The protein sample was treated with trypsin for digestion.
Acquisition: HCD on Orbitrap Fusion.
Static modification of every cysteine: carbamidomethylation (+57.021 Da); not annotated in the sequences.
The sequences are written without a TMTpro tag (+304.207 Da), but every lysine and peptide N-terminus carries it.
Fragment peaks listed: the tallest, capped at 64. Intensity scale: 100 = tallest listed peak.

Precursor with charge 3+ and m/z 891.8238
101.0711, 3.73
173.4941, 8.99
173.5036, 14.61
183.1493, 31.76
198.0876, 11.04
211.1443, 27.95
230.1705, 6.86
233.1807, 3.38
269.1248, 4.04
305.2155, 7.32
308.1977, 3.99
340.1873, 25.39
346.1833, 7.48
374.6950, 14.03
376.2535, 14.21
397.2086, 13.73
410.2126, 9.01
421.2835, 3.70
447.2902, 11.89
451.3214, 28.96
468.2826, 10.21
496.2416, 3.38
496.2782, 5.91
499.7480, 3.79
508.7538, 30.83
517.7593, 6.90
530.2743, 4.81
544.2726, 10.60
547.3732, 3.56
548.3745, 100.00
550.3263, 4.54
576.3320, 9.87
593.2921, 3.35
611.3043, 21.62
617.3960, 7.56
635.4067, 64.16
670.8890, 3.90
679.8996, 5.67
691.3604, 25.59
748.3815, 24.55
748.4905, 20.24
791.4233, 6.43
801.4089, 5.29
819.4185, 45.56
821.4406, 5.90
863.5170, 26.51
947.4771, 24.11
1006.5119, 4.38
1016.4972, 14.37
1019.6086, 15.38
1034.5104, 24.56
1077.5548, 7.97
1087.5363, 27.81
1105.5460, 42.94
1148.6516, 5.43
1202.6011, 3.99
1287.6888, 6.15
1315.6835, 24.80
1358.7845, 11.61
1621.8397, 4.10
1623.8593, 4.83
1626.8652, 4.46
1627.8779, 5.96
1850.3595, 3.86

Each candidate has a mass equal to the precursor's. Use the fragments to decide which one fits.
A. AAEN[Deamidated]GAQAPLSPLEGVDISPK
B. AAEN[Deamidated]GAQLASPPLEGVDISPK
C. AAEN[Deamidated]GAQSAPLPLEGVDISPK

Best fit: C

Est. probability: 99%
Fragment assignments:
m/z 101.0711: imm. Q
m/z 183.1493: internal PL-CO
m/z 211.1443: internal PL
m/z 305.2155: tag ion
m/z 308.1977: internal PLP
m/z 340.1873: internal PLE
m/z 376.2535: b1+
m/z 397.2086: internal PLEG
m/z 421.2835: internal PLPL
m/z 447.2902: b2+
m/z 451.3214: y1+
m/z 496.2782: internal PLEGV
m/z 548.3745: y2+
m/z 550.3263: internal PLPLE
m/z 576.3320: b3+
m/z 611.3043: internal PLEGVD
m/z 617.3960: y3-H2O+
m/z 635.4067: y3+
m/z 670.8890: y10-H2O++
m/z 679.8996: y10++
m/z 691.3604: b4+
m/z 748.3815: b5+
m/z 748.4905: y4+
m/z 791.4233: a6+
m/z 801.4089: b6-H2O+
m/z 819.4185: b6+
m/z 863.5170: y5+
m/z 947.4771: b7+
m/z 1006.5119: a8+
m/z 1016.4972: b8-H2O+
m/z 1019.6086: y7+
m/z 1034.5104: b8+
m/z 1077.5548: a9+
m/z 1087.5363: b9-H2O+
m/z 1105.5460: b9+
m/z 1148.6516: y8+
m/z 1202.6011: b10+
m/z 1287.6888: a11+
m/z 1315.6835: b11+
m/z 1358.7845: y10+